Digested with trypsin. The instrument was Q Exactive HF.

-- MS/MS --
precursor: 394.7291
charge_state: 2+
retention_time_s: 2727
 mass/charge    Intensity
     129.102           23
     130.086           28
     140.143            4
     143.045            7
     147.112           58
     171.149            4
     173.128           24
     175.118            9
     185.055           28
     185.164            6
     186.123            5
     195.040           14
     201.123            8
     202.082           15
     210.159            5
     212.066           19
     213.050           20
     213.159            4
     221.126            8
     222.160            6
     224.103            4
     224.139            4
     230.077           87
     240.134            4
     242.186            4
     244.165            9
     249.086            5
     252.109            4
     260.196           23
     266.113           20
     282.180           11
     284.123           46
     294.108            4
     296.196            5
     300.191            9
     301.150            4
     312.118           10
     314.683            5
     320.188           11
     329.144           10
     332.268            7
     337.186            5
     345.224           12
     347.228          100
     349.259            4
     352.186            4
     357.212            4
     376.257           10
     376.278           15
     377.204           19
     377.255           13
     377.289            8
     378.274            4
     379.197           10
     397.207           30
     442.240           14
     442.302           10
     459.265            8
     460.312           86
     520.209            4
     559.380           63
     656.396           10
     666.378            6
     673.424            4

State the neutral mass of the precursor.
787.444 Da [(m/z − 1.00728) × 2].

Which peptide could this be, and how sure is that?
DNVLSIK (high, 99%)

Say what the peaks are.
129.102: y1-H2O+
130.086: y1-NH3+
147.112: y1+
173.128: int(LS-CO)
185.164: int(VL-CO)
201.123: int(LS)
202.082: a2+
212.066: b2-H2O+
213.050: b2-NH3+
213.159: int(VL)
230.077: b2+
242.186: y2-H2O+
260.196: y2+
282.180: int(VLS-H2O)
300.191: int(VLS)
301.150: a3+
312.118: b3-NH3+
329.144: b3+
347.228: y3+
442.302: y4-H2O+
460.312: y4+
559.380: y5+
656.396: y6-NH3+
673.424: y6+